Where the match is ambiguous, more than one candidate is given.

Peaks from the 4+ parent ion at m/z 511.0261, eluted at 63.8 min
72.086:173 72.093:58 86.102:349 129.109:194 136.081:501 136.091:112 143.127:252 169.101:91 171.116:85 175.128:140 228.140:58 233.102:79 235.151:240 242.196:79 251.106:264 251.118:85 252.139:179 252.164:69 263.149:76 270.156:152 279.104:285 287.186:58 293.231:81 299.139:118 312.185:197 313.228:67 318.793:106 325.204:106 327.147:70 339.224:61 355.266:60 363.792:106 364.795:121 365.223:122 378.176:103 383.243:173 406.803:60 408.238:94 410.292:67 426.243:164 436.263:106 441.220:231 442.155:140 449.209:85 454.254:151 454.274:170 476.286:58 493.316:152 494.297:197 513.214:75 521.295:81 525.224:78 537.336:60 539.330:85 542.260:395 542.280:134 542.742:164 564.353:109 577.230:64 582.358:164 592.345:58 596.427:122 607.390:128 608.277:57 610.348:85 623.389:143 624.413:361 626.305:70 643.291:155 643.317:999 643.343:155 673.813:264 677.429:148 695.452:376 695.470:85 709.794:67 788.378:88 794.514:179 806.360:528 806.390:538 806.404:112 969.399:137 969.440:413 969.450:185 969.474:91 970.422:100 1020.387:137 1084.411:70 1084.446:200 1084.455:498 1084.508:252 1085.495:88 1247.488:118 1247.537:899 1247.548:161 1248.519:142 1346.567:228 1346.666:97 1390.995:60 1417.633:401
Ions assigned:
| m/z | ion |
|---|---|
| 312.185 | y2 |
| 441.220 | y3 |
| 542.260 | y4 |
| 643.317 | y5 |
| 806.390 | y6 |
| 969.440 | y7 |
| 1084.455 | y8 |
| 542.742 | y8^2 |
| 1247.537 | y9 |
| 1346.567 | y10 |
| 673.813 | y10^2 |
| 1417.633 | y11 |
| 410.292 | b4 |
| 624.413 | b6 |
| 695.452 | b7 |
| 794.514 | b8 |
| 525.224 | y4-NH3 |
| 626.305 | y5-NH3 |
| 788.378 | y6-H2O |
| 493.316 | b5-H2O |
| 494.297 | b5-NH3 |
| 607.390 | b6-NH3 |
| 677.429 | b7-H2O |
| 339.224 | b7-H2O^2 |
| 169.101 | int PA |
| 171.116 | int AV |
| 442.155 | int YDY |
| 449.209 | int AVYD |
| 454.274 | int PATIA |
Possible peptides:
1) LKPATIAVYDYYTTEHR [99%]
Mods: none; Calculated mass: 2040.0316 Da; Precursor error: +21.4 ppm; Intensity explained: 45%; Backbone bonds with an ion: 11 of 16; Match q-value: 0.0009; Order not fixed by the main ion series: L1-A4, T5-I6, H16-R17

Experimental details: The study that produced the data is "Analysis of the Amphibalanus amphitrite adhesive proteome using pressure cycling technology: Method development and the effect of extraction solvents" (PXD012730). Organism of origin: Amphibalanus amphitrite. Recorded for this sample: material: adhesive (gummy glue). enzyme=trypsin. Mass spectrometer: TripleTOF 5600.